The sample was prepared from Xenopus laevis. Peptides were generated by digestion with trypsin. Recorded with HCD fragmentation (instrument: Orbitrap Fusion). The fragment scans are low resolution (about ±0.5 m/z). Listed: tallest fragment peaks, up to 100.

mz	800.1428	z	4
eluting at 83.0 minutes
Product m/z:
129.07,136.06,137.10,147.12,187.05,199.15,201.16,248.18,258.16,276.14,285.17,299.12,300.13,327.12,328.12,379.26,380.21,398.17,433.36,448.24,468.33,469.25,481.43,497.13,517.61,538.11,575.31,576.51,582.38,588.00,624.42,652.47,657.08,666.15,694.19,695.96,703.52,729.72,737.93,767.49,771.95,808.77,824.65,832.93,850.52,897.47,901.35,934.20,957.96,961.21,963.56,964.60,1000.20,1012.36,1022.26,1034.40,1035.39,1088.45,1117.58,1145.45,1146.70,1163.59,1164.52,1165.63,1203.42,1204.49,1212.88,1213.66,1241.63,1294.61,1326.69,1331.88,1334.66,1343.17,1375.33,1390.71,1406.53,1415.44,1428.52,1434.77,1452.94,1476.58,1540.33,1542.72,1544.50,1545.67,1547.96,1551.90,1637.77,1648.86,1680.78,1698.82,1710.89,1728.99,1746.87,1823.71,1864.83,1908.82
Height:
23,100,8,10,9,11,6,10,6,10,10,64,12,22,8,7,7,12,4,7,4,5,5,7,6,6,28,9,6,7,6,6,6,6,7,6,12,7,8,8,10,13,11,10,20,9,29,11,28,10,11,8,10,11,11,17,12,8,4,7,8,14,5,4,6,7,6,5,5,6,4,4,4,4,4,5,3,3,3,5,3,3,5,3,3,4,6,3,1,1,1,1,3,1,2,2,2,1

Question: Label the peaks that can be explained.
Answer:
m/z 147.12: y1 +K
m/z 248.18: y2 +T
m/z 379.26: y3 +M
m/z 575.31: y5 +PV
m/z 703.52: y6 +K
m/z 850.52: y7 +F
m/z 963.56: y8 +I
m/z 1163.59: y10 +EA
m/z 582.38: y10²⁺
m/z 1326.69: y11 +Y
m/z 1542.72: y13 +ES
m/z 771.95: y13²⁺
m/z 1212.88: y21²⁺
m/z 808.77: y21³⁺
m/z 901.35: y23³⁺ +NY
m/z 934.20: y24³⁺ +V
m/z 957.96: y25³⁺ +A
m/z 327.12: b2 +YY
m/z 398.17: b3 +A
m/z 497.13: b4 +V
m/z 129.07: y1-H2O
m/z 1146.70: y10-NH3
m/z 380.21: b3-H2O
m/z 1637.77: b14-H2O
m/z 299.12: a2
m/z 469.25: a4
m/z 136.06: imm Y
m/z 964.60: y8+i
m/z 1164.52: y10+i

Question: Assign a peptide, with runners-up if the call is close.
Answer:
- YYAVNYPLRDGIDDESYEAIFKPVMTK	0.99

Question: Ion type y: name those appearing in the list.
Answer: y1, y2, y3, y5, y6, y7, y8, y10, y11, y13, y21, y23, y24 and y25.

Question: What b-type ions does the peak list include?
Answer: b2, b3 and b4.